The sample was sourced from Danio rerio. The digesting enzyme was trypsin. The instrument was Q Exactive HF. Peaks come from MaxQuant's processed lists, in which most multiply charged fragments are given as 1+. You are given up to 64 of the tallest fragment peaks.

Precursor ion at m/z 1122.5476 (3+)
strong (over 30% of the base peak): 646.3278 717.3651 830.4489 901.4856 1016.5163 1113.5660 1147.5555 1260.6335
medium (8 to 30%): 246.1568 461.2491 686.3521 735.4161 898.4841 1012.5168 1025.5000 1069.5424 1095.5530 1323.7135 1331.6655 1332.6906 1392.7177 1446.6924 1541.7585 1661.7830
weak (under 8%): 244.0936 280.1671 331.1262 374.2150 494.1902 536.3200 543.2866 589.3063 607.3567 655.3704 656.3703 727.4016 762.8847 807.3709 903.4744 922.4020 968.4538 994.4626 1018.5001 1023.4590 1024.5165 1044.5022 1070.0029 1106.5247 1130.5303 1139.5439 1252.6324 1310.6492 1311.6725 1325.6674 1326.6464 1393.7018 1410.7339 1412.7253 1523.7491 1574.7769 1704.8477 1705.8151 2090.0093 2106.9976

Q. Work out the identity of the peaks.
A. 246.1568 [y2], 374.2150 [y3], 461.2491 [y4], 589.3063 [y5], 646.3278 [y6], 717.3651 [y7], 830.4489 [y8], 901.4856 [y9], 1016.5163 [y10], 1147.5555 [y11], 1260.6335 [y12], 1331.6655 [y13], 1446.6924 [y14], 1574.7769 [y15], 1661.7830 [y16], 536.3200 [b5], 607.3567 [b6], 735.4161 [b7], 898.4841 [b8], 1012.5168 [b9], 1113.5660 [b10], 1323.7135 [b12], 1410.7339 [b13], 1541.7585 [b14], 1704.8477 [b15], 1130.5303 [y11-17], 1070.0029 [y20-17^2+], 1095.5530 [b10-18], 1392.7177 [b13-18], 1393.7018 [b13-17], 1523.7491 [b14-18], 762.8847 [b14-17^2+], 1044.5022 [b19-18^2+], 244.0936 [int. QD], 331.1262 [int. SQD], 494.1902 [int. YSQD]

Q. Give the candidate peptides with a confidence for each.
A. ATIIHAQYNTPISMYSQDAIMDAIAGQSQAR (firm)

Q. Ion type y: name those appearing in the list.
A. y2, y3, y4, y5, y6, y7, y8, y9, y10, y11, y12, y13, y14, y15 and y16.

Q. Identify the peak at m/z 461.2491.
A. Assignment for m/z 461.2491: y4, i.e. the last 4 residues (SQAR), charge 1+.

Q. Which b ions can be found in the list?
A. b5, b6, b7, b8, b9, b10, b12, b13, b14 and b15.

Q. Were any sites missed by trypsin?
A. None.